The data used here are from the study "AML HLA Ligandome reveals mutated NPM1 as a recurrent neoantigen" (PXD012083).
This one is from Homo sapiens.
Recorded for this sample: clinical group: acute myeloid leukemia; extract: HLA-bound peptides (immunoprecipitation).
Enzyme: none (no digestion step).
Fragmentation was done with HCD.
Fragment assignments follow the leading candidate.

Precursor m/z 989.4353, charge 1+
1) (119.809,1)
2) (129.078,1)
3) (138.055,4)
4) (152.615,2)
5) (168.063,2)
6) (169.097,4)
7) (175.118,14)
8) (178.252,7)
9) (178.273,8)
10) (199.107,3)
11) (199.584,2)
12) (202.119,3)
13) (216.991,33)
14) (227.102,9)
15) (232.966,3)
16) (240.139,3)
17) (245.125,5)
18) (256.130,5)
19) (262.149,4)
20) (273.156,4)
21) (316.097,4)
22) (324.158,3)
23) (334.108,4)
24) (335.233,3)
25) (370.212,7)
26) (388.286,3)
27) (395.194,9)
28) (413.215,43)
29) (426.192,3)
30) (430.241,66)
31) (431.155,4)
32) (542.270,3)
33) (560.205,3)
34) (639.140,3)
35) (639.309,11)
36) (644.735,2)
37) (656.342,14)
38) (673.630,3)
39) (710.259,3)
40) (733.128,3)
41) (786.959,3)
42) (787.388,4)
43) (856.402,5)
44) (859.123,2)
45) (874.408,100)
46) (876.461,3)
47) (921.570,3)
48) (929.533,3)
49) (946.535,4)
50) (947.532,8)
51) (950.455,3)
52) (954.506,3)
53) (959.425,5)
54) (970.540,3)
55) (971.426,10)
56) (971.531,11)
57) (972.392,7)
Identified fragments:
- y1 +R, 175.118
- y2 +S, 262.149
- y4 +PA, 430.241
- y6 +PE, 656.342
- y7 +M, 787.388
- y8 +S, 874.408
- b3 +DSM, 334.108
- b4 +P, 431.155
- b5 +E, 560.205
- y4-NH3, 413.215
- y6-NH3, 639.309
- y8-H2O, 856.402
- precursor-H2O, 971.426
- precursor-NH3, 972.392
- internal-PA, 169.097
- internal-PE-CO, 199.107
- internal-PE, 227.102
- internal-PAS, 256.130
- internal-PEPA, 395.194
Peptide: DSMPEPASR
P(correct): 99%
Calculated mass: 988.4284 Da | Precursor error: -0.4 ppm | Explained intensity: 66% | Cleavages seen: 7 of 8 | Protein match: Protein canopy homolog 3 (CNPY3, Q9BT09) | Neutral mass: 988.428 Da | Residues the ladder does not order: P6-A7